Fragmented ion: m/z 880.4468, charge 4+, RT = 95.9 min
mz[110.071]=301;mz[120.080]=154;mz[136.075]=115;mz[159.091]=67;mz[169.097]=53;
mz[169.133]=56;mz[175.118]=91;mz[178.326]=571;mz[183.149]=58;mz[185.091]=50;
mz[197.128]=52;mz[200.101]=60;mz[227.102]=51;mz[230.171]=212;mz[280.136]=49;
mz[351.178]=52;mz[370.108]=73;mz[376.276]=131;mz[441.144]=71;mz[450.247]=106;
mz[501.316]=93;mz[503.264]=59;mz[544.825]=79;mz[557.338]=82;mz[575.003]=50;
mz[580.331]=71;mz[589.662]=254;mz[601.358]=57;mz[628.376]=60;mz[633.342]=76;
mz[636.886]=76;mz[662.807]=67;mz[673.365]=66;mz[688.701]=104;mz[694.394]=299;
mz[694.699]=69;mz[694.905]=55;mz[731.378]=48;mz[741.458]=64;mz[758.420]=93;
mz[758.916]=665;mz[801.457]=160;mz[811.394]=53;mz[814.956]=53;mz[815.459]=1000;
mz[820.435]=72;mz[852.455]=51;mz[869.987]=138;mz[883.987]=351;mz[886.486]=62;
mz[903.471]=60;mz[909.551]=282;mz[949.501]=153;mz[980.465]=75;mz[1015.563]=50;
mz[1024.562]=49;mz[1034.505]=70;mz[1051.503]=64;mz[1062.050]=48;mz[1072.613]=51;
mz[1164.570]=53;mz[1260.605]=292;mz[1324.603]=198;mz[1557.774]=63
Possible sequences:
1. [TMT6plex]-SADVEK[TMT6plex]LADELHMPSLPEMM[Oxidation]FGDNVLR (uncertain)
2. [TMT6plex]-SADVEK[TMT6plex]LADELHMPSLPEM[Oxidation]MFGDNVLR (uncertain)
The doubt is over which residue is modified.
Protein: TIP41-like protein (TIPRL, O75663)
Protein's organism: Homo sapiens
Neutral mass: 3517.758 Da
Matched peaks for the first candidate:
110.07	imm. H
120.08	imm. F
175.12	y1
185.09	internal PS
227.10	internal PE
230.17	cleaved tag
501.32	y4
503.26	b3
544.83	b6 2+
589.66	b12 3+
601.36	b7 2+
628.38	b8-NH3 2+
633.34	b13 3+
636.89	b8 2+
662.81	y11 2+
673.37	y6
694.39	b9 2+
694.70	b15 3+
731.38	b5
758.92	b10 2+
811.39	y14 2+
815.46	b11 2+
820.44	y7
883.99	b12 2+
903.47	y8-CH4SO
949.50	b13 2+
1034.51	y9-CH4SO
1260.61	y11-CH4SO
1324.60	y11
1557.77	b24-H2O 2+

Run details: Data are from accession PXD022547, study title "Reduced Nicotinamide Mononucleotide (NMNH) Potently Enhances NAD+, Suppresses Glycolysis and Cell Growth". Material from Homo sapiens was analysed. Experimental condition: material: cultured cells. Protein digestion was performed with trypsin. Note that the data were acquired on Orbitrap Fusion Lumos with HCD fragmentation.